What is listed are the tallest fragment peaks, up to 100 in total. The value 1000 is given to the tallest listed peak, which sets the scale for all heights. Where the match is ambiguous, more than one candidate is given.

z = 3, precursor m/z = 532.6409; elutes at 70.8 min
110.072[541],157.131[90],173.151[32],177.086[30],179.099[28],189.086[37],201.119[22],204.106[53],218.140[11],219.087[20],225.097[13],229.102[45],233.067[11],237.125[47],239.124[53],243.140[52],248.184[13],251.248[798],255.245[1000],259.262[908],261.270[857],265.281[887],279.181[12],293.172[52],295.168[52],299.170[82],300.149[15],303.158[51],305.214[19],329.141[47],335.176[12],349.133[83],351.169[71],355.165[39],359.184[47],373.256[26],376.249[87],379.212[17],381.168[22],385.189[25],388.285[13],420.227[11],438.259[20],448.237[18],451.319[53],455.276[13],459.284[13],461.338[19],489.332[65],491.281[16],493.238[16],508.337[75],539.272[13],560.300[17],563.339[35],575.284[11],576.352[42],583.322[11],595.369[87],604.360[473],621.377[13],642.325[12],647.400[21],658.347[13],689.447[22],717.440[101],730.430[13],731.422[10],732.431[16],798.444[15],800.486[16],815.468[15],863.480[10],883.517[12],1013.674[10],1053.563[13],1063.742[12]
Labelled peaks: 451.319 = y1 +K[TMTpro] | 508.337 = y2 +G | 595.369 = y3 +S | 732.431 = y4 +H | 376.249 = b1 +[TMTpro]-A | 489.332 = b2 +L | 604.360 = b3 +D | 717.440 = b4 +L | 815.468 = y5-CH4SO | 461.338 = a2 | 689.447 = a4 | 110.072 = imm(H) | 305.214 = cleaved tag
Top candidate: [TMTpro]-ALDLM[Oxidation]HSGK[TMTpro]
Conf.: high
PTMs: a TMTpro tag on the N-terminus, oxidation on M5 and a TMTpro tag on K9
Chemical formula: C57[13C]14H120N14[15N]4O20S
Monoisotopic mass: 1594.8998 Da
Precursor mass error: +0.7 ppm
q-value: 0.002

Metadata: Organism of origin: Cricetulus griseus. Experimental condition: run type: fraction series; strain: CHO-K1 GS; material: cells; extract: tryptic peptides, high pH reversed-phase fraction; fraction: fraction 3. Proteins were digested with trypsin. Recorded on timsTOF Pro.